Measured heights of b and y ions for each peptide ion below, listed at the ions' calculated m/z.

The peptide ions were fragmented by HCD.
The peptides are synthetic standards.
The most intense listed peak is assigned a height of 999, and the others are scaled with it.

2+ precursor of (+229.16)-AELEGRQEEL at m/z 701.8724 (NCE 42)
132.102  150 "y1+"
261.145  20 "y2+"
301.207  470 "b1+"
390.187  10 "y3+"
430.250  999 "b2+"
443.253  410 "b6++"
487.251  10 "y8++"
507.283  70 "b7++"
518.246  30 "y4+"
543.334  609 "b3+"
571.804  180 "b8++"
636.325  120 "b9++"
672.377  699 "b4+"
674.347  40 "y5+"
729.398  250 "b5+"
731.368  440 "y6+"
860.411  140 "y7+"
885.499  60 "b6+"
973.495  150 "y8+"
1102.537  100 "y9+"

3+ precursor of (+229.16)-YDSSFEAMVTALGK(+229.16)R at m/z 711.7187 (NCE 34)
175.119  440 "y1+"
295.203  60 "y3++"
351.745  80 "y4++"
387.263  130 "y5++"
393.234  260 "b1+"
437.787  120 "y6++"
487.321  130 "y7++"
508.260  629 "b2+"
552.842  120 "y8++"
588.360  390 "y9++"
589.398  240 "y3+"
595.292  170 "b3+"
652.882  70 "y10++"
682.325  410 "b4+"
702.482  170 "y4+"
726.416  110 "y11++"
769.932  120 "y12++"
773.519  270 "y5+"
813.448  589 "y13++"
829.393  470 "b5+"
870.961  320 "y14++"
874.567  619 "y6+"
958.436  699 "b6+"
973.636  360 "y7+"
980.018  340 "b14++"
1029.473  999 "b7+"
1104.676  220 "y8+"
1160.513  480 "b8+"
1175.713  250 "y9+"
1259.582  120 "b9+"
1304.756  160 "y10+"
1538.856  70 "y12+"
1625.888  50 "y13+"

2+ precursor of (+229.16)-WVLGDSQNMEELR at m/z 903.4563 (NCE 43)
175.119  679 "y1+"
288.203  619 "y2+"
416.250  999 "b1+"
417.246  260 "y3+"
515.318  549 "b2+"
546.288  50 "y4+"
628.402  240 "b3+"
677.329  70 "y5+"
685.423  70 "b4+"
791.372  60 "y6+"
800.450  310 "b5+"
887.482  70 "b6+"
919.430  30 "y7+"
1006.462  490 "y8+"
1015.541  60 "b7+"
1129.584  50 "b8+"
1178.511  90 "y10+"
1291.595  110 "y11+"
1390.663  100 "y12+"

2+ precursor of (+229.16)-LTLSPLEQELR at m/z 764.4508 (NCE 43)
175.119  959 "y1+"
288.203  999 "y2+"
343.254  819 "b1+"
417.246  90 "y3+"
444.302  859 "b2+"
486.261  20 "y8++"
545.304  500 "y4+"
557.386  500 "b3+"
644.418  959 "b4+"
674.347  80 "y5+"
741.471  20 "b5+"
787.431  40 "y6+"
854.555  220 "b6+"
884.484  320 "y7+"
971.516  220 "y8+"
983.597  190 "b7+"
1084.600  160 "y9+"
1111.656  50 "b8+"
1185.647  350 "y10+"
1240.699  50 "b9+"

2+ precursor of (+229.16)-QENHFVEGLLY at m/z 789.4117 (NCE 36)
182.081  30 "y1+"
295.165  61 "y2+"
358.229  45 "b1+"
443.224  999 "b5++"
487.271  106 "b2+"
492.759  378 "b6++"
557.280  333 "b7++"
585.791  771 "b8++"
601.314  620 "b3+"
642.333  15 "b9++"
738.373  832 "b4+"
885.442  227 "b5+"
984.510  61 "b6+"
1113.553  45 "b7+"
1170.574  76 "b8+"

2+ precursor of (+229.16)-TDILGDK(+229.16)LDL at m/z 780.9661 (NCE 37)
331.218  170 "b1+"
446.245  999 "b2+"
558.347  20 "y8++"
559.329  320 "b3+"
601.363  210 "b7++"
657.905  140 "b8++"
672.413  230 "b4+"
715.419  759 "b9++"
717.471  380 "y4+"
729.434  60 "b5+"
832.498  40 "y5+"
844.461  400 "b6+"
889.519  200 "y6+"
1002.603  140 "y7+"
1115.687  120 "y8+"
1230.714  50 "y9+"

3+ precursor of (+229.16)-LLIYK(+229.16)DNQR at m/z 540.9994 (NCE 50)
175.119  609 "y1+"
303.178  120 "y2+"
343.254  999 "b1+"
417.220  709 "y3+"
456.338  899 "b2+"
532.247  80 "y4+"
545.375  10 "b5++"
569.422  340 "b3+"
602.889  30 "b6++"
889.505  20 "y5+"
1052.569  40 "y6+"
1165.653  20 "y7+"